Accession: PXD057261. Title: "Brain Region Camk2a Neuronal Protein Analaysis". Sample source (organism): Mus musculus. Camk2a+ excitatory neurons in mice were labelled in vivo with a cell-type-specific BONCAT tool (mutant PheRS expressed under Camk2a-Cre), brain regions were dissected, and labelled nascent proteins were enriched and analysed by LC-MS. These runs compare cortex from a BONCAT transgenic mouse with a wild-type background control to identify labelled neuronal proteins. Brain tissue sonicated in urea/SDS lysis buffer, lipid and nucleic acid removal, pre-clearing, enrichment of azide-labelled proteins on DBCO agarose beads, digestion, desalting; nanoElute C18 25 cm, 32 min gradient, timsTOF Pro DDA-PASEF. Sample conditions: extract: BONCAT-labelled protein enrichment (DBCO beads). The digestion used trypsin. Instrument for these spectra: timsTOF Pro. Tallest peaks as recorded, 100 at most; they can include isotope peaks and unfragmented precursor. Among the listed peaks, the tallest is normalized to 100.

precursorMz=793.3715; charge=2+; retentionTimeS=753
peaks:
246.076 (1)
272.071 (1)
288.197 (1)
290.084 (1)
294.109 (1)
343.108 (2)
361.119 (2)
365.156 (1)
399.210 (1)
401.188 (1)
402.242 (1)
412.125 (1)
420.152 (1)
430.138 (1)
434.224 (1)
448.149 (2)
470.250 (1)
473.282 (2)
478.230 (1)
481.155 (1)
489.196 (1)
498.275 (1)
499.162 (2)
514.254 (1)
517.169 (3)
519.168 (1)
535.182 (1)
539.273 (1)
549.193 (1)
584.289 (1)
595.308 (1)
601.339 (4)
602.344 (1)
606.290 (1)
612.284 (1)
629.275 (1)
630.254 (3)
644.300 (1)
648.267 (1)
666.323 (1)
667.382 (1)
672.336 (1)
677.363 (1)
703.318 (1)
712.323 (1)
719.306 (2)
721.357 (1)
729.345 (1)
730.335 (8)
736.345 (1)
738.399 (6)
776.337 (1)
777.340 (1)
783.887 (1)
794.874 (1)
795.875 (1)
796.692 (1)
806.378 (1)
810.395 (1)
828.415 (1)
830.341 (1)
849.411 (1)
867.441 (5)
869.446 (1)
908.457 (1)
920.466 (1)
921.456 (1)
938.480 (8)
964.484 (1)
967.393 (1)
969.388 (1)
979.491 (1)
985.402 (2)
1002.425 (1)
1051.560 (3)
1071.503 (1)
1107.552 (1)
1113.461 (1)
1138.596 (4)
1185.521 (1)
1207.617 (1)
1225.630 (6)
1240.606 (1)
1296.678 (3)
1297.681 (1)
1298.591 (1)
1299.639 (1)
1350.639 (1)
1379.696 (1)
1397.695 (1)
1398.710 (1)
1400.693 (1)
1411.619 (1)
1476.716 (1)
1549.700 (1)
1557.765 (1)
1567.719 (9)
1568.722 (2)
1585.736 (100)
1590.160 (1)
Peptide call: (+27.99)-C(+57.02)TASSLAEHQANLR
Match probability: 85%
Also possible: C(+57.02)T(+27.99)ASSLAEHQANLR 5%
The fragments leave the site open.
Mods: formylation on the N-terminus and carbamidomethylation on C1
Precursor error: -1.9 ppm
Cleavages seen: 10 of 13
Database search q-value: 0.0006
Source protein: Ras/Rap GTPase-activating protein SynGAP (Syngap1, F6SEU4)
Observed mass: 1584.728 Da
Fragment ions (top candidate):
y3: 402.242
y4: 473.282
y5: 601.339
y6: 738.399
y7: 867.441
y7++: 434.224
y8: 938.480
y9: 1051.560
y10: 1138.596
y11: 1225.630
b3: 361.119
b4: 448.149
b5: 535.182
b6: 648.267
b7: 719.306
b9: 985.402
b10: 1113.461
b13: 1411.619
y8-H2O: 920.466
y8-NH3: 921.456
y11-H2O: 1207.617
y13-H2O: 1379.696
b2-H2O: 272.071
b3-H2O: 343.108
b4-H2O: 430.138
b5-H2O: 517.169
b6-H2O: 630.254
b8-H2O: 830.341
b9-H2O: 967.393
a4: 420.152
parent: 1585.736
y5 M+1: 602.344